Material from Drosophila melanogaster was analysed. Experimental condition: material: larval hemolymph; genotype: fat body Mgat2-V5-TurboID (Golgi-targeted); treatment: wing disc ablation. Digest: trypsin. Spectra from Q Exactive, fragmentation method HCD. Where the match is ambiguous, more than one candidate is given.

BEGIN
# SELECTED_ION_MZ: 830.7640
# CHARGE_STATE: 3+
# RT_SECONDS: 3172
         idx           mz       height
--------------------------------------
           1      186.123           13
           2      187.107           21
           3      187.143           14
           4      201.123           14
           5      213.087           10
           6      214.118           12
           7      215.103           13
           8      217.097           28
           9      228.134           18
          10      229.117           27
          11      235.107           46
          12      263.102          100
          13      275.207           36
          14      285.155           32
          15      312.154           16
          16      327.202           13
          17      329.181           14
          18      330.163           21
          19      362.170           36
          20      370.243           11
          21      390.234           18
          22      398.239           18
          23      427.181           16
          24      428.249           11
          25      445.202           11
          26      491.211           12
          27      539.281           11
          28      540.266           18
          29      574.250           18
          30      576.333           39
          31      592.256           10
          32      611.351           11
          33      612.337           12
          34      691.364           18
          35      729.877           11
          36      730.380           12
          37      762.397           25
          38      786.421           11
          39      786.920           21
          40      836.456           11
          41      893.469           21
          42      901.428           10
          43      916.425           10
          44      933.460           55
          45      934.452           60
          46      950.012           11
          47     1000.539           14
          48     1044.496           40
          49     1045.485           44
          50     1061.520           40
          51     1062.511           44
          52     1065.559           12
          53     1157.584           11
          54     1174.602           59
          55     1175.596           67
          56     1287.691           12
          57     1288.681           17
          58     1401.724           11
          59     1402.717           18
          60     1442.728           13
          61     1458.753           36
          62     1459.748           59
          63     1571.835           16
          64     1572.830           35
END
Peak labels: 275.207 = y2 +KK, 390.234 = y3 +D, 576.333 = y5 +SV, 691.364 = y6 +D, 762.397 = y7 +A, 933.460 = y9 +GN, 1061.520 = y10 +Q, 1174.602 = y11 +I, 1287.691 = y12 +I, 1401.724 = y13 +N, 1458.753 = y14 +G, 729.877 = y14 2+, 1571.835 = y15 +L, 786.421 = y15 2+, 893.469 = y17 2+ +N[Deamidated]V, 950.012 = y18 2+ +I, 1000.539 = y19 2+ +T, 263.102 = b2 +FD, 362.170 = b3 +V, 491.211 = b4 +E, 592.256 = b5 +T, 187.107 = y3-NH3 2+, 1044.496 = y10-NH3, 1157.584 = y11-NH3, 574.250 = b5-H2O, 901.428 = b8-H2O, 235.107 = a2, 201.123 = internal-VE-CO, 215.103 = internal-DV, 228.134 = internal-NI, 229.117 = internal-VE, 285.155 = internal-LGN, 312.154 = internal-VET-H2O, 330.163 = internal-VET, 398.239 = internal-LGNI, 730.380 = y14 2+ isotope, 786.920 = y15 2+ isotope, 1175.596 = y11 isotope, 1402.717 = y13 isotope, 1459.748 = y14 isotope
Interpretation: FDVETIN[Deamidated]VLGNIIQGNADSVDKK
Est. probability: 50%
Other candidates: FDVETINVLGN[Deamidated]IIQGNADSVDKK - 30%; FDVETINVLGNIIQGN[Deamidated]ADSVDKK - 10%
From protein: Larval serum protein 2 (Lsp2, Q24388)
Measured neutral mass: 2489.270 Da